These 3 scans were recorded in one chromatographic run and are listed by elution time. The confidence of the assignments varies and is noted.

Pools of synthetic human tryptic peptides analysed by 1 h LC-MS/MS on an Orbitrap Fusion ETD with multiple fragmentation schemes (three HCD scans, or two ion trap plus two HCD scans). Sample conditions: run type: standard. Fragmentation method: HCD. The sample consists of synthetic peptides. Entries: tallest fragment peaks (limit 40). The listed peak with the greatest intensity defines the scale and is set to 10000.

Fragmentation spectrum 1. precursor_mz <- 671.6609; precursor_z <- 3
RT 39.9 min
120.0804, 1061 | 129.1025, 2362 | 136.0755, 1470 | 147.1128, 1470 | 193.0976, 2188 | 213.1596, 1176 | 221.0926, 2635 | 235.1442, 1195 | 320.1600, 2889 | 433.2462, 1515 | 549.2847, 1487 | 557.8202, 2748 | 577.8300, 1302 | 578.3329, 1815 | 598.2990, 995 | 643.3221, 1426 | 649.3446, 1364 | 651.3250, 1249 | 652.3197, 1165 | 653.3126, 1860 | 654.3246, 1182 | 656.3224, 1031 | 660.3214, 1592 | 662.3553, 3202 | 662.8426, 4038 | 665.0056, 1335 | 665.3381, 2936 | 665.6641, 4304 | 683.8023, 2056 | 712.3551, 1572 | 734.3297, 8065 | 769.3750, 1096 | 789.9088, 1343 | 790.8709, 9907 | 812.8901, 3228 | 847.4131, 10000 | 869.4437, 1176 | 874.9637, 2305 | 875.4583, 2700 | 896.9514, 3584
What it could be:
1) GYVLITC[+57.0215]SWQNEMQKR (confidence 90%)
What each peak is:
120.0804, 1061 "?" | 129.1025, 2362 "?" | 136.0755, 1470 "Imm-Y" | 147.1128, 1470 "?" | 193.0976, 2188 "a2" | 213.1596, 1176 "VL internal" | 221.0926, 2635 "b2" | 235.1442, 1195 "?" | 320.1600, 2889 "b3" | 433.2462, 1515 "b4" | 549.2847, 1487 "?" | 557.8202, 2748 "?" | 577.8300, 1302 "?" | 578.3329, 1815 "?" | 598.2990, 995 "y14³⁺" | 643.3221, 1426 "?" | 649.3446, 1364 "?" | 651.3250, 1249 "?" | 652.3197, 1165 "?" | 653.3126, 1860 "?" | 654.3246, 1182 "?" | 656.3224, 1031 "?" | 660.3214, 1592 "?" | 662.3553, 3202 "?" | 662.8426, 4038 "?" | 665.0056, 1335 "?" | 665.3381, 2936 "?" | 665.6641, 4304 "parent-H2O³⁺" | 683.8023, 2056 "y10²⁺" | 712.3551, 1572 "?" | 734.3297, 8065 "y11²⁺" | 769.3750, 1096 "?" | 789.9088, 1343 "?" | 790.8709, 9907 "y12²⁺" | 812.8901, 3228 "?" | 847.4131, 10000 "y13²⁺" | 869.4437, 1176 "?" | 874.9637, 2305 "?" | 875.4583, 2700 "?" | 896.9514, 3584 "y14²⁺"

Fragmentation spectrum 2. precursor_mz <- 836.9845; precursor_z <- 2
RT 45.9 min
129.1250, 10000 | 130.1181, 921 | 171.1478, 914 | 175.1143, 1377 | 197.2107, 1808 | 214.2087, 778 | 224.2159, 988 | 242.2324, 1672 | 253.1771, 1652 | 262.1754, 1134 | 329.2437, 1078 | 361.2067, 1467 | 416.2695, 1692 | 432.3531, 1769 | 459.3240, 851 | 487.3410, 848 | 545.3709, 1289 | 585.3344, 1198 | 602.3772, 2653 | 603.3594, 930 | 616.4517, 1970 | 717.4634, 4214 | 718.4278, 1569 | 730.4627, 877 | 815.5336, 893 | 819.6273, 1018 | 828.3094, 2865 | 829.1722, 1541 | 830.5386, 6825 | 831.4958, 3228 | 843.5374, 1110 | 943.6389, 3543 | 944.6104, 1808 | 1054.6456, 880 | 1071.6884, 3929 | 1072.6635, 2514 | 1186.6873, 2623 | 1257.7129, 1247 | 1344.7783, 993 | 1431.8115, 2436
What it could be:
1) KISSADQILTALAVSR (confidence 60%)
2) something else (confidence 40%)
What each peak is:
129.1250, 10000 "?" | 130.1181, 921 "?" | 171.1478, 914 "?" | 175.1143, 1377 "?" | 197.2107, 1808 "?" | 214.2087, 778 "?" | 224.2159, 988 "?" | 242.2324, 1672 "?" | 253.1771, 1652 "?" | 262.1754, 1134 "?" | 329.2437, 1078 "?" | 361.2067, 1467 "?" | 416.2695, 1692 "?" | 432.3531, 1769 "?" | 459.3240, 851 "?" | 487.3410, 848 "?" | 545.3709, 1289 "?" | 585.3344, 1198 "y11-NH3²⁺" | 602.3772, 2653 "?" | 603.3594, 930 "?" | 616.4517, 1970 "?" | 717.4634, 4214 "?" | 718.4278, 1569 "?" | 730.4627, 877 "?" | 815.5336, 893 "?" | 819.6273, 1018 "?" | 828.3094, 2865 "?" | 829.1722, 1541 "?" | 830.5386, 6825 "?" | 831.4958, 3228 "?" | 843.5374, 1110 "?" | 943.6389, 3543 "?" | 944.6104, 1808 "?" | 1054.6456, 880 "y10-NH3" | 1071.6884, 3929 "?" | 1072.6635, 2514 "?" | 1186.6873, 2623 "y11" | 1257.7129, 1247 "y12" | 1344.7783, 993 "?" | 1431.8115, 2436 "?"

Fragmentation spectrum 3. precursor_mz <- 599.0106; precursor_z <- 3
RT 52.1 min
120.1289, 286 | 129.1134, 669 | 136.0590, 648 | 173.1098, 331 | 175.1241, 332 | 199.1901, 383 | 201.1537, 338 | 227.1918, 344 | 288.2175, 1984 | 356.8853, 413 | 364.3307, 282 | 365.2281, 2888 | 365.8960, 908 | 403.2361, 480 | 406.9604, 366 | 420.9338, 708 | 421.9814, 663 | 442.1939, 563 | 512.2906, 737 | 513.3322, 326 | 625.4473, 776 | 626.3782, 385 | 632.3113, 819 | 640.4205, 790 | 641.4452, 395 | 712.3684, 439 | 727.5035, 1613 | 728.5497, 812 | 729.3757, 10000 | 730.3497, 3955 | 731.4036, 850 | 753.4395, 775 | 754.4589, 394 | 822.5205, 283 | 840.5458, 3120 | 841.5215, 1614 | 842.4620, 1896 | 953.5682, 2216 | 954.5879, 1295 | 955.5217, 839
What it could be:
1) SLKPMLGLLLPNDDLR (confidence 90%)
What each peak is:
120.1289, 286 "?" | 129.1134, 669 "Imm-R" | 136.0590, 648 "?" | 173.1098, 331 "?" | 175.1241, 332 "?" | 199.1901, 383 "?" | 201.1537, 338 "?" | 227.1918, 344 "?" | 288.2175, 1984 "?" | 356.8853, 413 "?" | 364.3307, 282 "?" | 365.2281, 2888 "?" | 365.8960, 908 "?" | 403.2361, 480 "y3" | 406.9604, 366 "?" | 420.9338, 708 "?" | 421.9814, 663 "?" | 442.1939, 563 "?" | 512.2906, 737 "?" | 513.3322, 326 "?" | 625.4473, 776 "?" | 626.3782, 385 "?" | 632.3113, 819 "y5" | 640.4205, 790 "?" | 641.4452, 395 "?" | 712.3684, 439 "?" | 727.5035, 1613 "?" | 728.5497, 812 "?" | 729.3757, 10000 "?" | 730.3497, 3955 "?" | 731.4036, 850 "?" | 753.4395, 775 "?" | 754.4589, 394 "?" | 822.5205, 283 "?" | 840.5458, 3120 "?" | 841.5215, 1614 "?" | 842.4620, 1896 "?" | 953.5682, 2216 "b9" | 954.5879, 1295 "?" | 955.5217, 839 "y8"